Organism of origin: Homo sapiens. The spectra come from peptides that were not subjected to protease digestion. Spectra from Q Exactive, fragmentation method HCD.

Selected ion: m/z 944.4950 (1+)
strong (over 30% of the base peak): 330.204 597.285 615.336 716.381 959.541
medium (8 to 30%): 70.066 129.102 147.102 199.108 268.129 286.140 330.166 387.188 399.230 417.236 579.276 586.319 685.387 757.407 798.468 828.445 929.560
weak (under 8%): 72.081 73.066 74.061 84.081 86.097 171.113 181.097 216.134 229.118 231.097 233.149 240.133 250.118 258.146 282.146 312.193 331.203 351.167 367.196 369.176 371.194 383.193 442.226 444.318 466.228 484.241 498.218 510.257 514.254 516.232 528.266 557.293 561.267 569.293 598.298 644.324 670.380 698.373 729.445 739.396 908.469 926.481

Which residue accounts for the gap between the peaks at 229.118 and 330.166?
gap=101.048; residue=threonine (T); residue mass=101.048

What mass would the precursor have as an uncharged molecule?
From (m/z − 1.00728) × 1 we get 943.488 Da.

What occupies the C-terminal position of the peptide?
Leucine or isoleucine (L/I).

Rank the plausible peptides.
{"VETPTSPTL": "very high"}

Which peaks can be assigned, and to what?
y2 233.149, y3 330.204, y4 417.236, y6 615.336, y7 716.381, b2 229.118, b3 330.166, b5 528.266, y3-H2O 312.193, y7-H2O 698.373, b5-H2O 510.257, b6-H2O 597.285, prec-H2O 926.481, internal-TP-CO 171.113, internal-TP-H2O 181.097, internal-TP 199.108, internal-ET 231.097, internal-PTS-H2O 268.129, internal-PTS 286.140, internal-PTSP 383.193, internal-TPTS 387.188, internal-PTSPT 484.241, imm P 70.066, imm V 72.081, imm T 74.061, imm L/I 86.097

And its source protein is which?
PHD finger protein 13 (PHF13, Q86YI8), residues 149 to 157.

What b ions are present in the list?
b2, b3 and b5.

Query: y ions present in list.
y2, y3, y4, y6 and y7.

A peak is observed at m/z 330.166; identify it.
The ion b3 accounts for m/z 330.166: the first 3 residues (VET), charge 1+.